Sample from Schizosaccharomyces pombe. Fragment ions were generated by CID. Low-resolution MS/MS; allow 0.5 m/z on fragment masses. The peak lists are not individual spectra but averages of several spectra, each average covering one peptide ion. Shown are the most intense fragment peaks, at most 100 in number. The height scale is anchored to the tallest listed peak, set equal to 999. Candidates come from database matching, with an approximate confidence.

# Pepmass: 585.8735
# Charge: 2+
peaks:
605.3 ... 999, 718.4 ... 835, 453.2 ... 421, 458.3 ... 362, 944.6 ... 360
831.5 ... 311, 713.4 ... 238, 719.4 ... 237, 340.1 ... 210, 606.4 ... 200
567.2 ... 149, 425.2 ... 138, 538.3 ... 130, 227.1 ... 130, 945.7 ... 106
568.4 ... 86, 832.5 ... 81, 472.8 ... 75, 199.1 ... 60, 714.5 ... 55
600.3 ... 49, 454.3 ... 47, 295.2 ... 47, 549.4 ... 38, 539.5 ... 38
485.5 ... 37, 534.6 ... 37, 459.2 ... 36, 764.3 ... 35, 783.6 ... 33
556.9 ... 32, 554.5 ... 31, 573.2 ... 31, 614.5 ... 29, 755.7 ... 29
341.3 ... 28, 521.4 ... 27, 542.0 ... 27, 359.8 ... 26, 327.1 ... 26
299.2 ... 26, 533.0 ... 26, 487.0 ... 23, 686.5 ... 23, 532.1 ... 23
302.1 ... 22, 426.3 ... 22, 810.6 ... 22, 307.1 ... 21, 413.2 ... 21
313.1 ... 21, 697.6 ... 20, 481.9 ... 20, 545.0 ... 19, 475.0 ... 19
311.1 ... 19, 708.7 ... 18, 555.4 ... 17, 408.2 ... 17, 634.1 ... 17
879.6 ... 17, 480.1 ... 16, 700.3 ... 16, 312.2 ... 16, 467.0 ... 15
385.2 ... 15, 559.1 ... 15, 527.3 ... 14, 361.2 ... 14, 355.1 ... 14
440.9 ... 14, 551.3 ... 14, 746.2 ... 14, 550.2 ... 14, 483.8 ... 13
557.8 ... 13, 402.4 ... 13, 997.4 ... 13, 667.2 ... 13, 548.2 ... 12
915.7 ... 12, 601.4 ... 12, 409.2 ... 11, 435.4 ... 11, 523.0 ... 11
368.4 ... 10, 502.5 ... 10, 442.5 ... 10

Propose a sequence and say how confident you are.
LLLIIFPWR, 0.99

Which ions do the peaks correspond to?
- 199.1: a(2)
- 227.1: b(2)
- 340.1: b(3)
- 359.8: y(5)^2
- 453.2: b(4)
- 454.3: b(4) 13C
- 458.3: y(3)
- 459.2: y(3) 13C
- 472.8: y(7)^2
- 605.3: y(4)
- 606.4: y(4) 13C
- 713.4: b(6)
- 714.5: b(6) 13C
- 718.4: y(5)
- 719.4: y(5) 13C
- 810.6: b(7)
- 831.5: y(6)
- 832.5: y(6) 13C
- 944.6: y(7)
- 945.7: y(7) 13C

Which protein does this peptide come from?
Protein transport protein yif1 (hrf1, P87148), residues 100 to 108.

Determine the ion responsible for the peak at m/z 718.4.
What appears at m/z 718.4 is y(5), namely the last 5 residues (IFPWR), charge 1+.

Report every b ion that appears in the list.
b2, b3, b4, b6 and b7.